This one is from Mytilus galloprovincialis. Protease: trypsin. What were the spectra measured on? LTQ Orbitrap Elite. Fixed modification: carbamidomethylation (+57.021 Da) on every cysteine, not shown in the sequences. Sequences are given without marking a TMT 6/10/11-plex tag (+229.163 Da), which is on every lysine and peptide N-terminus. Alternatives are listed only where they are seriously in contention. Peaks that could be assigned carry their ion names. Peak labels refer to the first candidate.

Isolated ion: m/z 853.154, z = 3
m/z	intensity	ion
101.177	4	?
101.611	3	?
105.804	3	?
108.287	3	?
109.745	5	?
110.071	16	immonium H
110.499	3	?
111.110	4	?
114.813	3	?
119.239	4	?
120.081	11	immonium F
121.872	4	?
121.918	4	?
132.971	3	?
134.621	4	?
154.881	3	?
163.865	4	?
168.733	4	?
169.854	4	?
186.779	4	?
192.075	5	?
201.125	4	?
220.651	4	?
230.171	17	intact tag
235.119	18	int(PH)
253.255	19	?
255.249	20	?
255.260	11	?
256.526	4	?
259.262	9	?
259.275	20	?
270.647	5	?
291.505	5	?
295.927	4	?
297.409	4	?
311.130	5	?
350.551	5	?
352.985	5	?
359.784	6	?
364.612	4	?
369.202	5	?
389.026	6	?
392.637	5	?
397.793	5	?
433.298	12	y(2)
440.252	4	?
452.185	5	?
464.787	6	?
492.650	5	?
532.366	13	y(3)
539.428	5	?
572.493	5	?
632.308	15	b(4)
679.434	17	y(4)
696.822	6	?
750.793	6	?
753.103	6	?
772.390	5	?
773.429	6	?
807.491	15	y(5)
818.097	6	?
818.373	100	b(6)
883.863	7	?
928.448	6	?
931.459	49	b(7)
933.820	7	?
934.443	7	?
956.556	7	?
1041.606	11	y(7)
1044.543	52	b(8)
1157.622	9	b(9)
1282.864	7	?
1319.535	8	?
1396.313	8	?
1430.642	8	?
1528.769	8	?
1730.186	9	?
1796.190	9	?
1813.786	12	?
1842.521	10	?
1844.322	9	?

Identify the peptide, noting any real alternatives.
#1 ASEDADILIFVLPHQFVGK 99%

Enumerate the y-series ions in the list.
y2, y3, y4, y5 and y7.

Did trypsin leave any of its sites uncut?
No site was missed.

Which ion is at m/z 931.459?
Identity of m/z 931.459: b(7) - the first 7 residues (ASEDADI), charge 1+.